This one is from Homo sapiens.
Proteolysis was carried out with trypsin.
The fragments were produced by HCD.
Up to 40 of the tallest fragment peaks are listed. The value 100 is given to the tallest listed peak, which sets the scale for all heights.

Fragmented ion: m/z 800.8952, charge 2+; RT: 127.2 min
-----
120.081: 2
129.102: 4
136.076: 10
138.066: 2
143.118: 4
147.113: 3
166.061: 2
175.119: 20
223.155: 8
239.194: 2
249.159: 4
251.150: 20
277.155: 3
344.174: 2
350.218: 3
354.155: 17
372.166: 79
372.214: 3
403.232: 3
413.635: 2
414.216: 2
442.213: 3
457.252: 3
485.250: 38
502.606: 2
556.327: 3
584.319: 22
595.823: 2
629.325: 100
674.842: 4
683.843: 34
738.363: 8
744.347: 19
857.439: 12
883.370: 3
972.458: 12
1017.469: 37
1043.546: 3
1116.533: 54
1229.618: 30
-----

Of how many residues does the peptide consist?
The peptide is 13 residues long.

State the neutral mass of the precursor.
It comes to 1599.776 Da, via (m/z − 1.00728) × 2.

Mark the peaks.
[(175.12, "y1 +R"), (403.23, "y3 +LD"), (629.33, "y5 +PE"), (1017.47, "y8 +C[+57.0215]LD"), (1116.53, "y9 +V"), (1229.62, "y10 +L"), (683.84, "y11 2+ +H"), (372.17, "b3 +AYH"), (485.25, "b4 +L"), (584.32, "b5 +V"), (744.35, "b6 +C[+57.0215]"), (857.44, "b7 +L"), (972.46, "b8 +D"), (674.84, "y11-H2O 2+"), (354.16, "b3-H2O"), (344.17, "a3"), (457.25, "a4"), (556.33, "a5"), (223.16, "int. HL-CO"), (251.15, "int. HL"), (350.22, "int. HLV"), (414.22, "int. YHL"), (136.08, "imm. Y")]

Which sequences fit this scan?
AYHLVC[+57.0215]LDPELDR [99%]